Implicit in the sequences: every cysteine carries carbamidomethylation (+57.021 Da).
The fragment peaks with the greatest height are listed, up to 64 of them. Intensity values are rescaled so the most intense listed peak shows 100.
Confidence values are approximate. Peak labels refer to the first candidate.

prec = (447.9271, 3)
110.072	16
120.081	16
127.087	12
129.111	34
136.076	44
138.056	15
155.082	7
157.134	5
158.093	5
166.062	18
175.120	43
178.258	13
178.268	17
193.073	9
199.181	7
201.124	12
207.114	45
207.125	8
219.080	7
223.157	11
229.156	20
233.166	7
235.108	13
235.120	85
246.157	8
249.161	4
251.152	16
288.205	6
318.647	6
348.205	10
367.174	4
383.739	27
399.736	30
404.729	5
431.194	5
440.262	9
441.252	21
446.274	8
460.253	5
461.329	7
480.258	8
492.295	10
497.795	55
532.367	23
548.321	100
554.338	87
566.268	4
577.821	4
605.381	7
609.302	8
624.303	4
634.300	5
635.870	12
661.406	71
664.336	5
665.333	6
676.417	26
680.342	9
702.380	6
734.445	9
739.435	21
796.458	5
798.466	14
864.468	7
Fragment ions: y(1) at 175.12; y(4) at 440.26; y(7)^2+ at 383.74; y(8)^2+ at 441.25; y(9)^2+ at 497.80; y(10)^2+ at 554.34; y(11)^2+ at 635.87; b(2) at 235.11; y(1)-NH3 at 158.09; y(8)-NH3 at 864.47; a(2) at 207.11; imm. Y at 136.08
Suggested sequence: AYILDAVRPAPR (near certain)
Elemental formula: C61H100N18O16; Monoisotopic mass: 1340.7565 Da; Precursor mass error: +2.2 ppm; Bonds covered: 7 of 11; From protein: Hypothetical conserved protein (RHE_PC00136, Q2K1I0); Protein positions: 308-319; Measured neutral mass: 1340.759 Da; Residues the ladder does not order: A6-R8, P9-P11

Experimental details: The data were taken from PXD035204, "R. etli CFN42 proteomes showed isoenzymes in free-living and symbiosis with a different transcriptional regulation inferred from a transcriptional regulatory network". Sample source (organism): Rhizobium etli CFN 42. Recorded for this sample: strain: CFN42; material: bacteroids from root nodules; setting: symbiosis with Phaseolus vulgaris; time: 18 days post-inoculation. The digesting enzyme was trypsin. Note that the data were acquired on LTQ with HCD fragmentation.